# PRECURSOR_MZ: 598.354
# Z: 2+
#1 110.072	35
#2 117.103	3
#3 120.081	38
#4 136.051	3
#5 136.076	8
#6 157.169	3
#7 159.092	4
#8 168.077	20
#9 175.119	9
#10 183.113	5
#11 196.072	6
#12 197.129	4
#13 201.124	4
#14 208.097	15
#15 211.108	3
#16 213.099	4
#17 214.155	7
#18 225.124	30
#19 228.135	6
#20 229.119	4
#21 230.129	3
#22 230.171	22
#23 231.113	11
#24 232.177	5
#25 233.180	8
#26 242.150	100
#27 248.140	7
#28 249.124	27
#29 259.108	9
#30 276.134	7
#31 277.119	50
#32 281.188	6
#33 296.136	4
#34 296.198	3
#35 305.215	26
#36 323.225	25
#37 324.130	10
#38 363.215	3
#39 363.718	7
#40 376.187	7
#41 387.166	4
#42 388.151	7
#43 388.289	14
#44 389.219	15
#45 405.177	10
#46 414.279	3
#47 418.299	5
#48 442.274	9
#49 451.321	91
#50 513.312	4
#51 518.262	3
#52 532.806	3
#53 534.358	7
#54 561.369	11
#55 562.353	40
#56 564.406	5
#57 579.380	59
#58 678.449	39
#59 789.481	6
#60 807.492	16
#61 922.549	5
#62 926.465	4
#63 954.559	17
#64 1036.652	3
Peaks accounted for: 451.321: y1 +K[+304.2071], 579.380: y2 +Q, 678.449: y3 +V, 807.492: y4 +E, 954.559: y5 +F, 242.150: b2 +LQ, 389.219: b3 +F, 518.262: b4 +E, 561.369: y2-H2O, 562.353: y2-NH3, 789.481: y4-H2O, 532.806: y6-H2O²⁺, 225.124: b2-NH3, 214.155: a2, 201.124: int. EV-CO, 211.108: int. EV-H2O, 228.135: int. VQ, 229.119: int. EV, 248.140: int. QF-CO, 249.124: int. FE-CO, 259.108: int. FE-H2O, 276.134: int. QF, 277.119: int. FE, 376.187: int. FEV, 387.166: int. QFE-H2O, 405.177: int. QFE, 120.081: Imm-F, 305.215: intact tag
Match: LQFEVQK[+304.2071] (almost certain, 98%)
Mods: a TMTpro tag on K7; Calculated mass: 1194.6933 Da; Protein match: Titin (TTN, Q8WZ42); Observed mass: 1194.693 Da

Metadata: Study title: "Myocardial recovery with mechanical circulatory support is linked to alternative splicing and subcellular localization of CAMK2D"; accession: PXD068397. The sample was prepared from Homo sapiens. The study seeks molecular signatures of myocardial recovery (reverse remodeling) after left ventricular assist device support in heart failure. Paired pre- and post-LVAD myocardial samples from responders and non-responders, plus non-failing control hearts, were profiled by RNA-seq and TMT proteomics and phosphoproteomics, with follow-up in rodent cardiomyocytes and engineered heart tissues. Proteolysis: trypsin. The spectra were recorded on Q Exactive HF-X. The peak lists were processed by MaxQuant, which moves fragments of known charge to their 1+ m/z.